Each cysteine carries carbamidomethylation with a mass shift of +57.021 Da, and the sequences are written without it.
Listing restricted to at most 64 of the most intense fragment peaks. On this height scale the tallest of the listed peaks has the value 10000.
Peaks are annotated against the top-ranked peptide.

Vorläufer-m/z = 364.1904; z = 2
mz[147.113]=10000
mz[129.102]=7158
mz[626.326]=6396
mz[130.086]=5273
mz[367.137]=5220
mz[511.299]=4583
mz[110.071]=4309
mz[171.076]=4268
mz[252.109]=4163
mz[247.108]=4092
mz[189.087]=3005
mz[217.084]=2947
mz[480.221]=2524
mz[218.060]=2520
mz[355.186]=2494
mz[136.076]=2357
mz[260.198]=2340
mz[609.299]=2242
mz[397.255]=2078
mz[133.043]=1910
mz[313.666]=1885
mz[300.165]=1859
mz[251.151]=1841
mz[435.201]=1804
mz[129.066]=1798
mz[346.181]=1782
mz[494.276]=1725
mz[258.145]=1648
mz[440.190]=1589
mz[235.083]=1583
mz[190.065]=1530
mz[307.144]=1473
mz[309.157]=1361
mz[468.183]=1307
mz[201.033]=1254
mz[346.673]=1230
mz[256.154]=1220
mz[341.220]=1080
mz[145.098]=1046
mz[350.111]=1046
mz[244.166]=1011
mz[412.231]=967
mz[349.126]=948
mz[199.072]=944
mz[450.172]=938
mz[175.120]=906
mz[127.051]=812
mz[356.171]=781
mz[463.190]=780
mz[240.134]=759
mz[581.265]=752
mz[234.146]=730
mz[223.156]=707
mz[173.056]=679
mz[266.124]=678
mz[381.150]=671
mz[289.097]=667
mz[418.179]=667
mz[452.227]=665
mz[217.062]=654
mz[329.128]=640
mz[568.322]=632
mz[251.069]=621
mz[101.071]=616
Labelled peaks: {"110.071": "Imm-H", "129.102": "y1-H2O", "130.086": "y1-NH3", "147.113": "y1", "234.146": "y2", "252.109": "b3", "258.145": "y5-H2O(2+)", "355.186": "precursor-H2O(2+)", "381.150": "b4", "581.265": "b6"}
Putative IDs: {"HGGEISK": "85%"}
Modified residues: none; Molecular formula: C30H50N10O11; Precursor mass error: +0.3 ppm; Bond coverage: 4 of 6; Protein match: PAN2-PAN3 deadenylation complex catalytic subunit PAN2 (PAN2, Q504Q3); Location: 771-777; Neutral mass: 726.366 Da; Order not shown by the fragments: H1-G3

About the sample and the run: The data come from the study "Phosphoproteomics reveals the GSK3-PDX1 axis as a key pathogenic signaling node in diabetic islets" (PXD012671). Species in the dataset: Homo sapiens and Mus musculus. Experimental condition: material: pancreatic islets. The proteins were cleaved with trypsin. Spectra were recorded on Q Exactive using HCD fragmentation.